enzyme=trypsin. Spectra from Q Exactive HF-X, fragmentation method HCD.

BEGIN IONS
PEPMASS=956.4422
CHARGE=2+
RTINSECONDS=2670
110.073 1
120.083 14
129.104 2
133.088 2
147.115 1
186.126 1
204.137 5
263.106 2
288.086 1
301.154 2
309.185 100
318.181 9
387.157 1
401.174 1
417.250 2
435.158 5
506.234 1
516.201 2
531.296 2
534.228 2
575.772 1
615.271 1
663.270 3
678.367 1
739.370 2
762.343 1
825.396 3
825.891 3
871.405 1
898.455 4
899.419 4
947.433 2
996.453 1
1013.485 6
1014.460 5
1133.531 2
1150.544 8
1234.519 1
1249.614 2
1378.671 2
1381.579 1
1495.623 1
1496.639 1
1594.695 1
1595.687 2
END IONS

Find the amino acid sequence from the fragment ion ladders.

The precursor at m/z 956.4422 with charge 2+ has a neutral mass of 1910.870 Da.

With water plus a proton (19.018) as the starting point, the y ladder from the C-terminus reads:
y1 147.115: +128.097 = K
y2 204.137: +57.022 = G
y3 318.181: +114.044 = N
y4 417.250: +99.069 = V
y5 531.296: +114.046 = N
y6 678.367: +147.071 = F
y8 898.455: +220.088 = a gap that fits G + Y (order open)
y9 1013.485: +115.030 = D
y10 1150.544: +137.059 = H
y11 1249.614: +99.070 = V
MH+ - last y ion: 662.26 = a stretch of undetermined residues

The b-ion series, read from the N-terminus, with a start of 1.007 (one proton):
b2 263.106: +262.099 = a gap that fits D + F, or M + M (order open)
b4 435.158: +172.052 = a gap that fits D + G (order open)
b5 534.228: +99.070 = V
b6 663.270: +129.042 = E
b7 762.343: +99.073 = V
b 1234.519: +472.176 = a stretch of undetermined residues
b 1381.579: +147.060 = F
b 1495.623: +114.044 = N
b 1594.695: +99.072 = V
Gap between the last b ion and the whole peptide (MH+, less water): 299.17 = a gap that fits L/I + W (order open)

Reading, N- to C-terminus: {262.099}{172.052}VEVHD{220.088}FNVNGK (unresolved stretches are given as masses).

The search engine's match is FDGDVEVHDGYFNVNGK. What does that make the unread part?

FD weighs 262.095, for the gap of 262.099.
GD weighs 172.048, for the gap of 172.052.
GY weighs 220.085, for the gap of 220.088.
The whole peptide comes to 1910.844 Da, against 1910.870 measured.

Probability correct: 99%
Identified fragments: 110.073 [immonium H], 120.083 [immonium F], 129.104 [y1-H2O], 147.115 [y1], 186.126 [y2-H2O], 204.137 [y2], 263.106 [b2], 288.086 [int(DGD)], 301.154 [y3-NH3], 318.181 [y3], 387.157 [int(DGDV)], 401.174 [int(GDVE)], 417.250 [y4], 435.158 [b4], 506.234 [a5], 531.296 [y5], 534.228 [b5], 575.772 [y10++], 663.270 [b6], 678.367 [y6], 739.370 [y13++], 762.343 [b7], 825.396 [y15++], 825.891 [y15++ M+1], 898.455 [y8], 947.433 [prec-H2O++], 996.453 [y9-NH3], 1013.485 [y9], 1150.544 [y10], 1234.519 [b11], 1249.614 [y11], 1381.579 [b12], 1495.623 [b13], 1496.639 [b13 M+1], 1594.695 [b14], 1595.687 [b14 M+1]